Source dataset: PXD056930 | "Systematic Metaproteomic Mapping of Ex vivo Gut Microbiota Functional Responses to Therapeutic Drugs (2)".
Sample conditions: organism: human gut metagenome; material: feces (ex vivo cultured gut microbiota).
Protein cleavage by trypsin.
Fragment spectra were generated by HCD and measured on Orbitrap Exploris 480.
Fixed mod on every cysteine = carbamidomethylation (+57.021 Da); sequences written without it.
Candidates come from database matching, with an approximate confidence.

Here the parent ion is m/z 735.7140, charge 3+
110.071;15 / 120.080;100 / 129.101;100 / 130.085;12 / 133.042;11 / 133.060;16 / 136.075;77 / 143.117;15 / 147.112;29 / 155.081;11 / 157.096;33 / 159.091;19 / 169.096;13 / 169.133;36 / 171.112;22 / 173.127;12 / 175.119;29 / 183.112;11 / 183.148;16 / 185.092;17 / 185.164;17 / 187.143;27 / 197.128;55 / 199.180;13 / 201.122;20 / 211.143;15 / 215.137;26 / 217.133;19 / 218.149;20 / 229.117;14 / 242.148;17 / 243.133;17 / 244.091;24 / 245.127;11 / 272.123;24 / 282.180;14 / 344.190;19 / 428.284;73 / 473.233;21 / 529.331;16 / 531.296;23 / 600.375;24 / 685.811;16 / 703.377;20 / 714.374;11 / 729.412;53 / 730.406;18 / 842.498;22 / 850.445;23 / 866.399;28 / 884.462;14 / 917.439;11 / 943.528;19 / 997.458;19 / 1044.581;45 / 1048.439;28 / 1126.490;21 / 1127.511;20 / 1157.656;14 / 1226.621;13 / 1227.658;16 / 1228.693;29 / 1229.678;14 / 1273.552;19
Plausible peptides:
- GVDQGACFNVLTTLEATPLAK - near certain
Calculated monoisotopic mass: 2204.1147 Da; Precursor error: +2.5 ppm; Matched intensity: 53%; Measured neutral mass: 2204.120 Da; Residues the ladder does not order: G1-V2, Q4-V10, P18-L19
Peak annotations: 129.101 a_2; 120.080 immonium F; 428.284 y_4; 197.128 internal LT-H2O; 729.412 y_7; 1044.581 y_10; 157.096 b_2; 147.112 y_1; 1048.439 b_10; 187.143 internal LT-CO; 215.137 internal LT; 272.123 b_3; 244.091 internal DQ; 600.375 y_6; 842.498 y_8; 218.149 y_2; 201.122 y_2-NH3; 943.528 y_9; 243.133 internal LE; 529.331 y_5; 183.148 internal PL-CO; 211.143 internal PL; 282.180 internal PLA; 1157.656 y_11; 130.085 y_1-NH3; 133.042 immonium C(cam)